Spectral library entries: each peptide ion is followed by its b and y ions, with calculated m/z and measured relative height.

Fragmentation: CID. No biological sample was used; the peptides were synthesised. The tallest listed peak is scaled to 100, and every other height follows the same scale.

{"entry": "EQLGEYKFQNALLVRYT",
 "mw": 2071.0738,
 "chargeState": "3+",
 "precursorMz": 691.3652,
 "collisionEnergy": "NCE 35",
 "mz_values": [220.119, 258.108, 283.129, 326.195, 371.193, 382.737, 418.255, 428.214, 439.230, 475.277, 498.245, 538.298, 539.306, 557.257, 562.275, 612.840, 619.296, 651.382, 654.815, 676.888, 711.357, 720.320, 758.420, 764.466, 767.899, 817.433, 822.941, 835.504, 848.415, 851.452, 895.483, 907.994, 949.547, 977.015, 995.483, 1077.605, 1123.542, 1224.674, 1237.585, 1308.622, 1515.832],
 "intensity_values": [1, 4, 4, 3, 4, 5, 1, 2, 22, 4, 4, 72, 40, 7, 6, 9, 7, 100, 31, 28, 15, 4, 57, 52, 21, 8, 16, 11, 6, 55, 20, 58, 13, 12, 2, 6, 2, 1, 1, 1, 1],
 "annotation": ["y3++", "b2", "y2", "y5++", "b3", "y6++", "y7++", "b4", "y3", "y8++", "b8++", "y4", "y9++", "b5", "b9++", "y10++", "b10++", "y5", "b11++", "y11++", "b12++", "b6", "y12++", "y6", "b13++", "b14++", "y13++", "y7", "b7", "y14++", "b15++", "y15++", "y8", "b16++", "b8", "y9", "b9", "y10", "b10", "b11", "y12"]}

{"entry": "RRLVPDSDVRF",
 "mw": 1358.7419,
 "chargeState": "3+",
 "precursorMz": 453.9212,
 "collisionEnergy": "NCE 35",
 "mz_values": [157.108, 166.086, 211.132, 263.185, 268.645, 311.711, 312.161, 313.210, 322.187, 369.224, 369.674, 412.741, 418.201, 421.256, 470.254, 519.788, 525.362, 536.283, 597.839, 602.328, 622.415, 623.315, 737.442, 738.342, 835.394, 934.463, 1047.547],
 "intensity_values": [1, 2, 1, 2, 1, 1, 1, 1, 1, 50, 50, 2, 5, 65, 100, 1, 1, 1, 5, 1, 1, 10, 1, 1, 2, 1, 1],
 "annotation": ["b2++", "y1", "y3++", "b4++", "y4++", "b5++", "y5++", "b2", "y2", "b6++", "y6++", "b7++", "y7++", "y3", "b8++", "b9++", "b4", "y4", "b10++", "y10++", "b5", "y5", "b6", "y6", "y7", "y8", "y9"]}

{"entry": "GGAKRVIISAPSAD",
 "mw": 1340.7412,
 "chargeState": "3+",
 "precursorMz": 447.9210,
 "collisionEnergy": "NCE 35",
 "mz_values": [134.045, 186.087, 205.082, 285.180, 292.114, 314.182, 341.722, 389.167, 441.780, 460.204, 470.283, 477.298, 525.825, 547.236, 569.341, 569.352, 578.838, 604.859, 614.356, 660.320, 682.436, 773.404, 795.520, 953.589],
 "intensity_values": [6, 1, 5, 1, 1, 1, 1, 5, 2, 1, 1, 10, 4, 1, 24, 24, 1, 100, 1, 1, 1, 1, 1, 1],
 "annotation": ["y1", "b3", "y2", "b6++", "y3", "b4", "b7++", "y4", "b9++", "y5", "b5", "b10++", "b11++", "y6", "b12++", "b6", "y11++", "b13++", "y12++", "y7", "b7", "y8", "b8", "b10"]}

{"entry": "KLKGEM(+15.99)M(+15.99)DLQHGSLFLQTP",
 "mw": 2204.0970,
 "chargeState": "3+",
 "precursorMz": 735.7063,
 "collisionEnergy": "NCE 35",
 "mz_values": [214.155, 217.118, 242.186, 345.177, 352.194, 370.281, 427.303, 458.261, 483.225, 500.267, 539.767, 556.345, 564.296, 603.797, 605.329, 672.326, 678.351, 700.837, 703.381, 718.413, 744.353, 800.895, 805.445, 825.387, 850.416, 862.467, 874.429, 918.419, 930.971, 965.443, 982.466, 995.000, 999.526, 1039.008, 1045.524, 1078.527, 1127.584, 1206.586, 1240.668, 1343.645, 1355.695, 1487.698],
 "intensity_values": [1, 3, 1, 2, 1, 1, 1, 1, 2, 1, 1, 1, 1, 3, 2, 5, 2, 6, 9, 11, 1, 6, 1, 1, 1, 1, 20, 1, 43, 3, 2, 82, 1, 3, 100, 1, 1, 1, 1, 1, 1, 1],
 "annotation": ["b4++", "y2", "b2", "y3", "b6++", "b3", "b4", "y4", "b8++", "y9++", "b9++", "b5", "y10++", "b10++", "y5", "b11++", "y12++", "b12++", "b6", "y6", "b13++", "b14++", "y7", "y14++", "b7", "y8", "b15++", "y16++", "b16++", "b8", "y17++", "b17++", "y9", "y18++", "b18++", "b9", "y10", "b10", "y11", "b11", "y12", "b13"]}

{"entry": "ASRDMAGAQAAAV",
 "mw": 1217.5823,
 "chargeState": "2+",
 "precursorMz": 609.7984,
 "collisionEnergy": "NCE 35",
 "mz_values": [189.123, 260.160, 315.178, 331.198, 345.155, 380.674, 430.204, 444.703, 459.256, 480.222, 515.740, 530.293, 551.259, 561.245, 574.280, 587.315, 632.282, 658.352, 689.304, 760.341, 789.392, 888.399, 904.419, 959.436, 1030.474, 1060.520, 1101.511],
 "intensity_values": [1, 1, 1, 2, 1, 1, 1, 1, 4, 12, 51, 2, 100, 4, 1, 3, 4, 3, 1, 6, 2, 7, 1, 7, 8, 1, 1],
 "annotation": ["y2", "y3", "b3", "y4", "b7++", "b8++", "b4", "b9++", "y5", "b10++", "b11++", "y6", "b12++", "b5", "y12++", "y7", "b6", "y8", "b7", "b8", "y9", "b9", "y10", "b10", "b11", "y11", "b12"]}

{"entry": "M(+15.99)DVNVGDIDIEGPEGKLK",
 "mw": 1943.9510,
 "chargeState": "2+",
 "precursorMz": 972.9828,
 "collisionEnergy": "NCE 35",
 "mz_values": [362.138, 388.292, 445.313, 476.181, 543.295, 574.356, 575.249, 632.271, 657.351, 671.409, 685.862, 728.430, 735.396, 747.298, 792.417, 841.952, 843.388, 857.473, 860.382, 899.930, 1085.584, 1088.493, 1198.668, 1217.535, 1274.557, 1313.695, 1370.716, 1371.610, 1469.785, 1500.652, 1557.674, 1583.828, 1682.896, 1685.769, 1797.923, 1798.853],
 "intensity_values": [14, 2, 13, 15, 2, 2, 35, 3, 3, 12, 3, 75, 7, 17, 18, 93, 15, 30, 8, 13, 41, 6, 58, 18, 2, 13, 100, 46, 22, 2, 1, 18, 1, 3, 1, 2],
 "annotation": ["b3", "y3", "y4", "b4", "y10++", "y5", "b5", "b6", "y12++", "y6", "y13++", "y7", "y14++", "b7", "y15++", "y16++", "b16++", "y8", "b8", "b17++", "y10", "b10", "y11", "b11", "b12", "y12", "y13", "b13", "y14", "b14", "b15", "y15", "y16", "b16", "y17", "b17"]}

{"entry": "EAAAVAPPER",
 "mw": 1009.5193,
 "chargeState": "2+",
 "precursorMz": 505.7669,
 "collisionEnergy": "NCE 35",
 "mz_values": [175.119, 201.087, 272.124, 285.156, 304.162, 334.690, 343.161, 370.208, 401.214, 405.727, 441.246, 442.230, 498.267, 513.267, 569.304, 610.320, 668.373, 707.372, 739.410, 810.447, 836.415, 881.484],
 "intensity_values": [1, 2, 6, 1, 1, 1, 9, 1, 1, 2, 1, 42, 93, 15, 100, 1, 26, 1, 8, 4, 1, 1],
 "annotation": ["y1", "b2", "b3", "y5++", "y2", "y6++", "b4", "y7++", "y3", "y8++", "y9++", "b5", "y4", "b6", "y5", "b7", "y6", "b8", "y7", "y8", "b9", "y9"]}

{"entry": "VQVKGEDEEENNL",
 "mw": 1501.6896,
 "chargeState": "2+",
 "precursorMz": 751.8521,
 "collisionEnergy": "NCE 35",
 "mz_values": [228.134, 246.145, 327.203, 360.188, 443.219, 455.298, 489.230, 512.319, 572.262, 588.754, 618.273, 629.283, 638.289, 641.362, 686.305, 702.318, 756.389, 862.342, 885.431, 991.385, 1014.474, 1048.406, 1143.516, 1176.501, 1257.559, 1275.570, 1403.629],
 "intensity_values": [8, 4, 10, 4, 1, 5, 4, 1, 3, 1, 7, 12, 5, 17, 100, 3, 3, 7, 16, 1, 19, 11, 24, 11, 15, 17, 1],
 "annotation": ["b2", "y2", "b3", "y3", "b8++", "b4", "y4", "b5", "b10++", "y10++", "y5", "b11++", "y11++", "b6", "b12++", "y12++", "b7", "y7", "b8", "y8", "b9", "y9", "b10", "y10", "b11", "y11", "y12"]}

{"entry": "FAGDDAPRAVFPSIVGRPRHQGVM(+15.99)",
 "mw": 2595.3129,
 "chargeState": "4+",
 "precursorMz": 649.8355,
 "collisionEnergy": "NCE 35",
 "mz_values": [219.113, 248.459, 265.122, 276.134, 294.134, 322.143, 351.851, 372.185, 391.161, 415.693, 420.711, 422.568, 450.202, 451.212, 451.579, 498.761, 500.746, 506.188, 527.272, 532.952, 574.280, 577.225, 586.309, 587.261, 589.654, 618.660, 622.807, 633.348, 641.688, 666.323, 674.039, 674.278, 676.864, 716.380, 725.391, 743.362, 759.066, 772.399, 774.403, 798.925, 811.096, 830.379, 840.414, 848.459, 901.416, 927.487, 962.028, 996.516, 1000.485, 1005.537, 1010.555, 1053.537, 1103.587, 1147.553, 1152.605, 1189.611, 1244.606, 1331.638],
 "intensity_values": [41, 1, 1, 4, 1, 1, 1, 1, 11, 4, 1, 2, 2, 6, 6, 3, 10, 13, 9, 17, 47, 11, 7, 4, 2, 10, 10, 11, 6, 3, 22, 22, 12, 7, 51, 3, 10, 100, 51, 45, 22, 2, 7, 2, 10, 2, 1, 1, 10, 2, 1, 4, 1, 9, 1, 1, 1, 1],
 "annotation": ["b2", "y6+++", "y2", "b3", "y5++", "y3", "y9+++", "y6++", "b4", "b8++", "y7++", "y11+++", "y4", "b9++", "y12+++", "y8++", "b10++", "b5", "y9++", "y14+++", "b11++", "b6", "b17+++", "y5", "y16+++", "b18+++", "b12++", "y11++", "y17+++", "b13++", "y18+++", "b7", "y12++", "b20+++", "y13++", "y6", "b21+++", "b15++", "y21+++", "y14++", "b23+++", "b8", "y7", "y15++", "b9", "b18++", "y17++", "y8", "b10", "b19++", "y18++", "y9", "y20++", "b11", "y10", "y22++", "b12", "b13"]}

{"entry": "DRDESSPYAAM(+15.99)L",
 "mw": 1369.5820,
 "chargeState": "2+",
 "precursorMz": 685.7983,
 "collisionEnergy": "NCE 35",
 "mz_values": [272.135, 279.137, 345.638, 350.174, 387.162, 421.212, 511.215, 516.205, 546.733, 584.275, 603.237, 620.251, 628.285, 681.328, 690.269, 768.360, 787.322, 855.392, 950.385, 984.434, 1021.422, 1092.459, 1099.461, 1239.495],
 "intensity_values": [1, 15, 1, 12, 1, 9, 1, 5, 13, 3, 8, 100, 1, 1, 2, 7, 1, 2, 20, 1, 32, 34, 1, 1],
 "annotation": ["b2", "y2", "b6++", "y3", "b3", "y4", "b9++", "b4", "b10++", "y5", "b5", "b11++", "y11++", "y6", "b6", "y7", "b7", "y8", "b8", "y9", "b9", "b10", "y10", "b11"]}

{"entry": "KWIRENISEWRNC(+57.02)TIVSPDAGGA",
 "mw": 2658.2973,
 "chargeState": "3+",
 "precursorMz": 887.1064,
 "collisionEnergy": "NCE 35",
 "mz_values": [275.135, 315.182, 357.208, 390.162, 414.230, 428.266, 470.772, 487.215, 514.288, 574.247, 578.809, 584.367, 659.314, 673.315, 713.409, 749.899, 752.354, 786.399, 806.921, 827.452, 860.391, 937.460, 940.536, 994.002, 1027.568, 1038.476, 1043.536, 1047.478, 1087.052, 1116.527, 1135.579, 1156.611, 1161.521, 1173.069, 1193.092, 1228.611, 1257.121, 1266.108, 1285.632, 1317.622, 1342.690, 1498.791, 1503.701, 1612.834, 1632.744, 1719.776],
 "intensity_values": [1, 1, 1, 1, 1, 2, 1, 13, 1, 16, 1, 1, 1, 3, 1, 2, 1, 4, 2, 1, 1, 3, 1, 24, 1, 1, 100, 1, 39, 1, 1, 1, 1, 1, 12, 9, 4, 4, 1, 1, 1, 1, 1, 1, 1, 1],
 "annotation": ["y4", "b2", "b5++", "y5", "b6++", "b3", "b7++", "y6", "b8++", "y7", "b9++", "b4", "y13++", "y8", "b5", "b11++", "y14++", "y9", "b12++", "b6", "y16++", "b14++", "b7", "b15++", "b8", "y19++", "b16++", "y11", "b17++", "y20++", "b18++", "b9", "y12", "y21++", "b19++", "b20++", "b21++", "y22++", "b22++", "y13", "b10", "b11", "y14", "b12", "y15", "y16"]}